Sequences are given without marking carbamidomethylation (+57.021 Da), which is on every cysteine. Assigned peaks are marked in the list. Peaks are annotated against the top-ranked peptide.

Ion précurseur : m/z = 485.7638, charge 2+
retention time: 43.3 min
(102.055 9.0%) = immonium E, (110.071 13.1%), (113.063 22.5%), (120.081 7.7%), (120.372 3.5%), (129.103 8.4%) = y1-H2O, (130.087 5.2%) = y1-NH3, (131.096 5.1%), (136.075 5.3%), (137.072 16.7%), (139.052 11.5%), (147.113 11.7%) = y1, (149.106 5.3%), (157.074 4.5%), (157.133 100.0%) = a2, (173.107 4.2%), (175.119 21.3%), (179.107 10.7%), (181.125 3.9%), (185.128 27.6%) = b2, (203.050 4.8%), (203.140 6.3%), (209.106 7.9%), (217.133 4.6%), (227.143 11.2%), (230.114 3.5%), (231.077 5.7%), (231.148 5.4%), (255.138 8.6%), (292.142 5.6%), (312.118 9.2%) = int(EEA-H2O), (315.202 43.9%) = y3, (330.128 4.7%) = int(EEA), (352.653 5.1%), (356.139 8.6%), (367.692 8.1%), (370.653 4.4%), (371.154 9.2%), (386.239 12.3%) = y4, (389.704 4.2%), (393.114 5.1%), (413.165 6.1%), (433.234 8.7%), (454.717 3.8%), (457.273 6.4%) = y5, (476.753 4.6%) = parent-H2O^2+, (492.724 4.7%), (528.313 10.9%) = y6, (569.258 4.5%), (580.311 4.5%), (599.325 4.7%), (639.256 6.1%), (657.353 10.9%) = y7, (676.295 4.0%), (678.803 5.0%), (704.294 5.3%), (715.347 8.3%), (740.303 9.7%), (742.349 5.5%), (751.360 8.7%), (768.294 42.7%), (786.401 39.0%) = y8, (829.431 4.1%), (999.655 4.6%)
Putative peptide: AIEEAAAPAK
Reliability: firm
Calculated monoisotopic mass: 969.5131 Da
Precursor mass error: -0.1 ppm
Share of listed intensity explained: 44%
Backbone bonds with an ion: 7 of 9
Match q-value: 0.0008
Source protein: ACT domain-containing protein (LOC112275206, A0A2K1IM05)
Residues: 56-65
Organism: Physcomitrium patens
Neutral mass: 969.513 Da
Cleavage: one end was not made by the enzyme
Residues whose order the peaks leave open: A1-I2, P8-A9

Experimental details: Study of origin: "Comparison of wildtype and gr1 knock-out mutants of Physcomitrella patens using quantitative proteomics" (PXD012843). The sample was prepared from Physcomitrium patens. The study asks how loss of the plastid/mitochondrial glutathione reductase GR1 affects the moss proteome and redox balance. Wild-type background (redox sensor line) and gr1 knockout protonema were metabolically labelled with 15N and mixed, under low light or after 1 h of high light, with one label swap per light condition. 15N metabolic labelling of protonema, mill homogenisation, SDS extraction, FASP tryptic digestion; nanoLC C18 50 cm gradient on Q Exactive Plus, positive mode, top-12 HCD data-dependent acquisition. Recorded for this sample: material: protonema; treatment: high light; time: 1 h; mixed genotypes: wild type background (plastid roGFP2 sensor line) and gr1 knockout. For digestion, trypsin was used. These are HCD spectra.